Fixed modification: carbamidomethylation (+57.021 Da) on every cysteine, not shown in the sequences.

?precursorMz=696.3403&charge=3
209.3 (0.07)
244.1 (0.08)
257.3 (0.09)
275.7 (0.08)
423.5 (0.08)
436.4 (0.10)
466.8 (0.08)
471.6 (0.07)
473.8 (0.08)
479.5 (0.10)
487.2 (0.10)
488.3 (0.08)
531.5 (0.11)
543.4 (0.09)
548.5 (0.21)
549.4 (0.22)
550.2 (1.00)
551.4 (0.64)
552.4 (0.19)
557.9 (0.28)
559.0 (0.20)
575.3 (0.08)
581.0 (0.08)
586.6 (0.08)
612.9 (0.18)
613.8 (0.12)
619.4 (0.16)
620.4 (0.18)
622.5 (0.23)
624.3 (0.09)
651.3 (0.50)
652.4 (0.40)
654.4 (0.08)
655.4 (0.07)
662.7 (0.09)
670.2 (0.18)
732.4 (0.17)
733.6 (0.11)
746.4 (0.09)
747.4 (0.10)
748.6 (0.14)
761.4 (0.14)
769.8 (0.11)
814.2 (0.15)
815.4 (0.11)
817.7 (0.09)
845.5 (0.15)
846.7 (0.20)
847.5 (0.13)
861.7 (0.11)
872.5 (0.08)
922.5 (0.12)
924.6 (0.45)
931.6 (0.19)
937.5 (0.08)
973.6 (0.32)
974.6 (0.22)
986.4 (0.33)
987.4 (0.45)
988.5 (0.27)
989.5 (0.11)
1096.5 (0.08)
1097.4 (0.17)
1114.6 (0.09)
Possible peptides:
1. SHEVPTPPLHNSATVQGCR (tentative, 50%)
Observed mass: 2085.999 Da
Assigned peaks:
209.3 (0.07) <none>
244.1 (0.08) <none>
257.3 (0.09) <none>
275.7 (0.08) <b5^2>
423.5 (0.08) <b8^2>
436.4 (0.10) <none>
466.8 (0.08) <none>
471.6 (0.07) <none>
473.8 (0.08) <none>
479.5 (0.10) <none>
487.2 (0.10) <none>
488.3 (0.08) <none>
531.5 (0.11) <none>
543.4 (0.09) <none>
548.5 (0.21) <b10^2>
549.4 (0.22) <none>
550.2 (1.00) <b5>
551.4 (0.64) <none>
552.4 (0.19) <none>
557.9 (0.28) <none>
559.0 (0.20) <none>
575.3 (0.08) <none>
581.0 (0.08) <none>
586.6 (0.08) <none>
612.9 (0.18) <none>
613.8 (0.12) <none>
619.4 (0.16) <y5>
620.4 (0.18) <none>
622.5 (0.23) <none>
624.3 (0.09) <none>
651.3 (0.50) <b6>
652.4 (0.40) <none>
654.4 (0.08) <none>
655.4 (0.07) <none>
662.7 (0.09) <none>
670.2 (0.18) <none>
732.4 (0.17) <none>
733.6 (0.11) <none>
746.4 (0.09) <none>
747.4 (0.10) <none>
748.6 (0.14) <none>
761.4 (0.14) <none>
769.8 (0.11) <y14^2>
814.2 (0.15) <none>
815.4 (0.11) <none>
817.7 (0.09) <none>
845.5 (0.15) <b8>
846.7 (0.20) <none>
847.5 (0.13) <none>
861.7 (0.11) <none>
872.5 (0.08) <none>
922.5 (0.12) <none>
924.6 (0.45) <none>
931.6 (0.19) <none>
937.5 (0.08) <none>
973.6 (0.32) <none>
974.6 (0.22) <none>
986.4 (0.33) <none>
987.4 (0.45) <none>
988.5 (0.27) <none>
989.5 (0.11) <none>
1096.5 (0.08) <none>
1097.4 (0.17) <none>
1114.6 (0.09) <none>

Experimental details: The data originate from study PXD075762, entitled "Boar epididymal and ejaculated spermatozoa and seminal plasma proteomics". Organism(s): Sus scrofa domesticus. Sample conditions: strain: Pietrain; material: epididymal spermatozoa; health: mature fertile; fraction: gel band 14; extract: SDS extraction, SDS-PAGE in-gel tryptic digest. Proteolytic enzyme: trypsin. MS instrument: LTQ Orbitrap Velos | fragmentation: CID. Fragment tolerance: 0.5 m/z.